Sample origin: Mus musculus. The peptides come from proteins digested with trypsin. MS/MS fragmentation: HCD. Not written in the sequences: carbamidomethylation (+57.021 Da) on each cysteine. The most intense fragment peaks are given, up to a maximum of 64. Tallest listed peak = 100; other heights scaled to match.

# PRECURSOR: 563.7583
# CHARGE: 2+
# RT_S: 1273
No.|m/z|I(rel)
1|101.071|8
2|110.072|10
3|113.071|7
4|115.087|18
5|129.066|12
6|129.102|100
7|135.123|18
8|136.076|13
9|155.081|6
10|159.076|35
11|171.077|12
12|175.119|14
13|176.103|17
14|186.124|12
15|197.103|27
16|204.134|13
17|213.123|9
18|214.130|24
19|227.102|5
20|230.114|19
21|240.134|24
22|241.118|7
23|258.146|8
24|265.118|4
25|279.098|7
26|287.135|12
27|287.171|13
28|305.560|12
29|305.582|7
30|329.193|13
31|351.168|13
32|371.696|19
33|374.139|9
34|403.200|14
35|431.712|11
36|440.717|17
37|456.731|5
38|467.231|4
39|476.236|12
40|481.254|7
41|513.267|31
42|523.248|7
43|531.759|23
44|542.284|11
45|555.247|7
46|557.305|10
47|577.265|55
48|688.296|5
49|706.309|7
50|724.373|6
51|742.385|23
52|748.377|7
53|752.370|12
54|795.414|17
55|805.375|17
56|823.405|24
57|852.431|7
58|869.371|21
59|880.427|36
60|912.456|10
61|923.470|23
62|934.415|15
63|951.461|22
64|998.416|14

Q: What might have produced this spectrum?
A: {"KEYEPEM(+15.99)GK": 0.95, "KEYEP(+15.99)EMGK": 0.05}

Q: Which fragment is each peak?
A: y1-H2O = 129.102, y5 = 577.265, y5-CH4SO = 513.267, b2-H2O = 240.134, p-CH4SO²⁺ = 531.759, y7 = 869.371, y7-CH4SO = 805.375, y8-CH4SO = 934.415, y8 = 998.416, b3-H2O = 403.200, y3 = 351.168, y2 = 204.134, y3-CH4SO = 287.171, immonium Y = 136.076, y2-H2O = 186.124, b2 = 258.146, b2-NH3 = 241.118, p-NH3²⁺ = 555.247, y6 = 706.309, y6-H2O = 688.296

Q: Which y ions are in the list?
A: y2, y3, y5, y6, y7 and y8.